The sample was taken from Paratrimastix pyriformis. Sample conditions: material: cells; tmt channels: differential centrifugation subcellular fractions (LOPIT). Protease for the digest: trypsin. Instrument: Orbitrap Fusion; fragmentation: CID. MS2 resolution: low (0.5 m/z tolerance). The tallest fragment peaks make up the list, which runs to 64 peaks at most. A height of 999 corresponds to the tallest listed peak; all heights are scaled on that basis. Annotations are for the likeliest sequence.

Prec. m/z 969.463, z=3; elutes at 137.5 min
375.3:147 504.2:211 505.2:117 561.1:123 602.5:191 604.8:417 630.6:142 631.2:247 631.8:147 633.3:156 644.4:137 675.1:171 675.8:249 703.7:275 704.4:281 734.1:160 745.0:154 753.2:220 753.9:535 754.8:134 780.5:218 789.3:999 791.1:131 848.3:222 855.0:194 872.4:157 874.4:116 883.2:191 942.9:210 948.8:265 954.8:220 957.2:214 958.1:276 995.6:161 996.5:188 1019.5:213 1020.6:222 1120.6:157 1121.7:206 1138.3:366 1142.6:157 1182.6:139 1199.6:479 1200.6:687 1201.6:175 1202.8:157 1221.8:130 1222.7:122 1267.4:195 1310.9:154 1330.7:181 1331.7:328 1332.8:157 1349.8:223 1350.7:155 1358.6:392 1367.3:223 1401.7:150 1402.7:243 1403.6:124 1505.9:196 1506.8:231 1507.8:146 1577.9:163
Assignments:
mz,ion
375.3,y3 +SIR
504.2,y4 +E
633.3,y5 +E
848.3,y7 +NT
995.6,y8 +F
1142.6,y9 +M[Oxidation]
1199.6,y10 +G
1330.7,y11 +M
1401.7,y12 +A
644.4,b3 +[TMT6plex]-WEV
872.4,b5 +NN
1019.5,b6 +F
1120.6,b7 +T
1221.8,b8 +T
1349.8,b10 +GA
1505.9,b12 +GV
789.3,b13(2+) +A
883.2,b15(2+) +MG
1182.6,y10-NH3
1331.7,b10-H2O
1222.7,b8 M+1
1332.8,b10-H2O M+1
1350.7,b10 M+1
Peptide matches:
#1 [TMT6plex]-WEVNNFTTGAGVAMGM[Oxidation]FNTEESIR (prob. 99%)
Modified residues: a TMT 6/10/11-plex tag on the N-terminus and oxidation on M16
Elemental formula: C123[13C]4H193N32[15N]O41S2
Calculated mass: 2905.3578 Da
Share of listed intensity explained: 36%
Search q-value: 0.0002
Protein match: Isocitrate dehydrogenase [NADP] (PAPYR_1538, A0ABQ8USP9)
Position in protein: 168-191
Order taken from the database: W1-V3, G9-A10, G11-V12, N18-T19, S22-R24